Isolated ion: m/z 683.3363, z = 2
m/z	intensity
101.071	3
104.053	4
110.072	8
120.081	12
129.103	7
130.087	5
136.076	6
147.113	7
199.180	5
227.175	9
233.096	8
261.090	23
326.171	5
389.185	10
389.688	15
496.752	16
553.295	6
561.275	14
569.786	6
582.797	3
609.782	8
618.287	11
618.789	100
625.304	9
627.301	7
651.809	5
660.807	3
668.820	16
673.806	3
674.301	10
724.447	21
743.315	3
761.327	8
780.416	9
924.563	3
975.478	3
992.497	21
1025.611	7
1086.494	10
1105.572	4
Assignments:
  147.11 y1 +K
  780.42 y5
  992.50 y7 +PD
  496.75 y7 2+
  1105.57 y8 +L
  553.30 y8 2+
  261.09 b2 +ME
  129.10 y1-H2O
  130.09 y1-NH3
  975.48 y7-NH3
  233.10 a2
  326.17 int LPD
  101.07 imm Q
  104.05 imm M
  136.08 imm Y
ID: MELPDYRQWK (90%)
Bond coverage: 4 of 9
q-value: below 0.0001
Source protein: NADH dehydrogenase [ubiquinone] 1 beta subcomplex subunit 3 (Ndufb3, Q9CQZ6)
Organism: Mus musculus
Neutral mass: 1364.658 Da
Stretches of unproven order: M1-E2, P4-D5, Y6-W9

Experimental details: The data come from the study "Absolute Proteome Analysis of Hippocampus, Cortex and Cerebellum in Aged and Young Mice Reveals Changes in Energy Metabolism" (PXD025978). Species of origin: Mus musculus. Recorded for this sample: strain: C57BL/10J; extract: SDS lysate, MED FASP LysC and trypsin digest. Proteins were subjected to digestion with trypsin. MS instrument: Q Exactive HF | fragmentation: HCD.